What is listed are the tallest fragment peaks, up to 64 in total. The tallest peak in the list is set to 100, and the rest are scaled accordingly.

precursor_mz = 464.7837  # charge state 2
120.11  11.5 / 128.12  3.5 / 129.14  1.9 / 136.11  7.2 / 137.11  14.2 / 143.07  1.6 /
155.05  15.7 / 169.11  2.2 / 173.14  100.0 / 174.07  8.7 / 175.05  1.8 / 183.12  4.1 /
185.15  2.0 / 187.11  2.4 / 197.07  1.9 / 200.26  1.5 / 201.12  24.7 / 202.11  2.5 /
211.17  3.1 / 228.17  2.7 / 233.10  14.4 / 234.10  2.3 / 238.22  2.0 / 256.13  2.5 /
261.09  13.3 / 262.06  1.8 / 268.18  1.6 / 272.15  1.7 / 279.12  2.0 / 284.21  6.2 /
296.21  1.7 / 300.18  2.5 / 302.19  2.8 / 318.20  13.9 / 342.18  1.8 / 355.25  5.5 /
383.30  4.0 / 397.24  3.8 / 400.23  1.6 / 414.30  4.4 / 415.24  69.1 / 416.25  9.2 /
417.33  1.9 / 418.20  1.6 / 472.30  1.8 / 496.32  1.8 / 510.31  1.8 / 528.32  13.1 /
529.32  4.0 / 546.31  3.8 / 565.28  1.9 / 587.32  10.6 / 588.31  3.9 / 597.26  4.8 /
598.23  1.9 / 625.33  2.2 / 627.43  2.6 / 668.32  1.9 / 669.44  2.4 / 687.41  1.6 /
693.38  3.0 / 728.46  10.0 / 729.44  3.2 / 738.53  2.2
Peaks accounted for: y1 +K(+8) (155.05) | y2 +Y (318.20) | y3 +P (415.24) | y4 +I (528.32) | y5 +V (627.43) | y6 +T (728.46) | b2 +SL (201.12) | b3 +T (302.19) | y1-H2O (137.11) | y2-H2O (300.18) | y3-H2O (397.24) | b2-H2O (183.12) | b3-H2O (284.21) | b4-H2O (383.30) | a2 (173.14) | imm. Y (136.11) | y3 isotope (416.25) | y4 isotope (529.32) | y6 isotope (729.44)
Assignment: SLTVIPYK(+8) (confident)
Calculated mass: 927.5521 Da
Precursor mass error: +0.8 ppm
Explained intensity: 67%
From protein: Nucleolar protein 11 (NOL11, Q9H8H0)
Species: Homo sapiens
Precursor neutral mass: 927.553 Da

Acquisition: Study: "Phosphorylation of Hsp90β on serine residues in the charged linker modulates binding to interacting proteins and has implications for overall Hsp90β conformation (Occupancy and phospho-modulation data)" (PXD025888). Sample organism: Homo sapiens. The mass spectrometer was Orbitrap Fusion. The fragment scans are low resolution (about ±0.5 m/z).